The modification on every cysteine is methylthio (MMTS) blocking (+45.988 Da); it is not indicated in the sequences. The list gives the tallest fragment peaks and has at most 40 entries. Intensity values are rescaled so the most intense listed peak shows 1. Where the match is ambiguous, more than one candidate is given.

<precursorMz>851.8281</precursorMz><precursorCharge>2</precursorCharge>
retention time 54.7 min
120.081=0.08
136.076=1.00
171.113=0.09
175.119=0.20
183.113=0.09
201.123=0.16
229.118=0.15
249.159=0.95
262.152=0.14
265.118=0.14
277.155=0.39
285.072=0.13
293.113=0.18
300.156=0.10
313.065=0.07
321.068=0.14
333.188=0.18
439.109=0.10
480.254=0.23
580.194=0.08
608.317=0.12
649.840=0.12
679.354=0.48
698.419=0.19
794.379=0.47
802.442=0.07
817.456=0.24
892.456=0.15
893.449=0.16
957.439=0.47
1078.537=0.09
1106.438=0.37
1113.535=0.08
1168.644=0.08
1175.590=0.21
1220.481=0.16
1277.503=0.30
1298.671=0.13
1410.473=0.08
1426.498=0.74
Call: IYCGNCYDAQFASR - confident
Formula: C71H103N19O22S4 | Cleavages seen: 12 of 13 | Protein: Four and a half LIM domains protein 2 isoform X1 (LOC103523348, A0A1S3DUC8) | Location: 152-165 | Protein's organism: Diaphorina citri
Fragment annotation: immonium F = 120.081 | immonium Y = 136.076 | y1 = 175.119 | a2 = 249.159 | y2 = 262.152 | b2 = 277.155 | int(YC-28) = 285.072 | int(YC) = 313.065 | int(CGN) = 321.068 | y3 = 333.188 | y4 = 480.254 | b5-17 = 580.194 | y5 = 608.317 | y6 = 679.354 | y7 = 794.379 | y8 = 957.439 | y9 = 1106.438 | y10 = 1220.481 | y11 = 1277.503 | y12 = 1426.498

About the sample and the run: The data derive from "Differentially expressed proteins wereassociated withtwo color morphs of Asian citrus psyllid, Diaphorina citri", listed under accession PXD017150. Sample from Diaphorina citri. The study compares protein profiles of blue and non-blue (gray and yellow) color morphs of the Asian citrus psyllid, which differ in flight capacity and in how efficiently they transmit the Huanglongbing-associated bacterium. It also asks how infection with that bacterium changes the abundance of immunity-related proteins in each morph. Cleaved with trypsin. The instrument was Q Exactive.